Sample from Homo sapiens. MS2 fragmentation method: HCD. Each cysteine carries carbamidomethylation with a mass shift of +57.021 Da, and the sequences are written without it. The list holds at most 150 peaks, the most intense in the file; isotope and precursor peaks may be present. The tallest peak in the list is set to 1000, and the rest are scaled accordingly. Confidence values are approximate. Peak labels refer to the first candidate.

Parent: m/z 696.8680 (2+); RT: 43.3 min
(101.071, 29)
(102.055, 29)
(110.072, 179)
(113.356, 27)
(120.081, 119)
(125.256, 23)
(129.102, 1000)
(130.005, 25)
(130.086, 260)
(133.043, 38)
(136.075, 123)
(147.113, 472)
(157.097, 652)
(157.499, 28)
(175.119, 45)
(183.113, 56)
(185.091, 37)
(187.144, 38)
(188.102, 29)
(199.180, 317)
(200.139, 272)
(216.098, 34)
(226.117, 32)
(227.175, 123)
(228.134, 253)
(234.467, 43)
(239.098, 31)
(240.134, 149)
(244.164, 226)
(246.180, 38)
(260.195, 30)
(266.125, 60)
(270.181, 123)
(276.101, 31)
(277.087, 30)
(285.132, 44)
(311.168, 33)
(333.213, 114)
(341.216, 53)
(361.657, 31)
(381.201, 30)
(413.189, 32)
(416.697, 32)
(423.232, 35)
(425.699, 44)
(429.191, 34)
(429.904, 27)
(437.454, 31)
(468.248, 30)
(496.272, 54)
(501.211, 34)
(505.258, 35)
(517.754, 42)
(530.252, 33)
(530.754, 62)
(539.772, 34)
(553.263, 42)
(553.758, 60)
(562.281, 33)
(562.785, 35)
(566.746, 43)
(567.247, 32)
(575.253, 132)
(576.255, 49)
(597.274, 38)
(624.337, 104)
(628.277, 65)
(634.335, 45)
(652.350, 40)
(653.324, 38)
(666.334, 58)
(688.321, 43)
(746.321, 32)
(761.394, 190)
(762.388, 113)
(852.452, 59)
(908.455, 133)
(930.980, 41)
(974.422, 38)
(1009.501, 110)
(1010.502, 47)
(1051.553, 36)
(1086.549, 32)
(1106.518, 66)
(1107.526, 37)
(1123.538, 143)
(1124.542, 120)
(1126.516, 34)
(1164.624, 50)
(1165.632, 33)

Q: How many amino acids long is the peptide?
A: 11 residues long.

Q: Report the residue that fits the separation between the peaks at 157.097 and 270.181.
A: Measured gap 113.084 versus residue mass 113.084: a match to leucine or isoleucine (L/I).

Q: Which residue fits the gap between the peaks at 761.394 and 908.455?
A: The gap amounts to 147.061; the matching residue is phenylalanine (F) at residue mass 147.068.

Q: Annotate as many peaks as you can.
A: 147.11 [y1 +K] | 246.18 [y2 +V] | 333.21 [y3 +S] | 496.27 [y4 +Y] | 624.34 [y5 +Q] | 761.39 [y6 +H] | 381.20 [y6 2+] | 908.46 [y7 +F] | 1009.50 [y8 +T] | 505.26 [y8 2+] | 1123.54 [y9 +N] | 562.28 [y9 2+] | 157.10 [b1 +(carb)-I] | 270.18 [b2 +I] | 530.75 [b8 2+] | 130.09 [y1-NH3] | 1106.52 [y9-NH3] | 553.26 [y9-H2O 2+] | 553.76 [y9-NH3 2+] | 468.25 [b4-NH3] | 129.10 [a1] | 188.10 [int NT-CO] | 200.14 [int IN-CO] | 216.10 [int NT] | 228.13 [int IN] | 266.13 [int HQ] | 285.13 [int FH] | 413.19 [int FHQ] | 576.26 [int FHQY] | 101.07 [imm Q] | 110.07 [imm H] | 120.08 [imm F] | 136.08 [imm Y] | 562.79 [y9 2+ M+1] | 1010.50 [y8 M+1] | 1107.53 [y9-NH3 M+1] | 1124.54 [y9 M+1]

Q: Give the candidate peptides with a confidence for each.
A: (carb)-IINTFHQYSVK - 0.99

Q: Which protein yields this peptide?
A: Protein S100-A9 (S100A9, P06702), residues 15 to 25.

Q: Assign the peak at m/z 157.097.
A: Ion: b1. m/z: 157.097. Corresponds to the first residue (I), charge 1+.

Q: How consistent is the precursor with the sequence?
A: Theoretical m/z 696.8672; mass error +1.2 ppm.